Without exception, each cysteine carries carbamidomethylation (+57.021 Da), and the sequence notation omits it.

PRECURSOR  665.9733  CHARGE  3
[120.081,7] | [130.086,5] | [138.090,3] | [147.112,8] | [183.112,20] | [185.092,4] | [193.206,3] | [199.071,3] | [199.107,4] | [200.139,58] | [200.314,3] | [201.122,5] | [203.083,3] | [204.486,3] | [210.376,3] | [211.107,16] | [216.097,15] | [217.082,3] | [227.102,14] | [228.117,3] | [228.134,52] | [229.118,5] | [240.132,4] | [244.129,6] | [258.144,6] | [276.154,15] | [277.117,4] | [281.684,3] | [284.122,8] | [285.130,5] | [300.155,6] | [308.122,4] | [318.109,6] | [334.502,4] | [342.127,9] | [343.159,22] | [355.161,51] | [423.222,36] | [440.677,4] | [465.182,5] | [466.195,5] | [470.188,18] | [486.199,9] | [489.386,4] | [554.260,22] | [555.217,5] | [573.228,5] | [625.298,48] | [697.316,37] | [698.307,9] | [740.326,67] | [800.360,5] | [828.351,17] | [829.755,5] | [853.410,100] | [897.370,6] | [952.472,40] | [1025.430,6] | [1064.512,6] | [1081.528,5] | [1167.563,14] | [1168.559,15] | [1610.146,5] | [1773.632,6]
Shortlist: {"NLDPEQMSQVLDAMFEK via the M+1 peak": 0.45, "NLDPEQMSQ[Deamidated]VLDAMFEK": 0.40}
Deamidation and a 13C precursor both add about 1 Da.
Protein match: cAMP-dependent protein kinase type II-beta regulatory subunit (PRKAR2B, P31323)
Protein's organism: Homo sapiens
Neutral mass: 1994.898 Da (M+1 peak)
What each peak is for the first candidate:
  147.11 y1
  276.15 y2
  423.22 y3
  554.26 y4
  625.30 y5
  740.33 y6
  853.41 y7
  952.47 y8
  1167.56 y10
  228.13 b2
  343.16 b3
  697.32 b6
  828.35 b7
  130.09 y1-NH3
  258.14 y2-H2O
  211.11 b2-NH3
  897.37 b8-H2O
  1025.43 b9-H2O
  200.14 a2
  800.36 a7
  199.11 int. PE-CO
  201.12 int. LD-CO
  203.08 int. AM
  216.10 int. SQ
  227.10 int. PE
  229.12 int. LD
  277.12 int. FE
  300.16 int. LDA
  318.11 int. DAM
  342.13 int. DPE
  355.16 int. PEQ
  470.19 int. DPEQ
  486.20 int. PEQM
  573.23 int. PEQMS
  120.08 immonium F
  1168.56 y10 isotope

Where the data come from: Species: Homo sapiens. The digestion used trypsin. Fragmentation | HCD.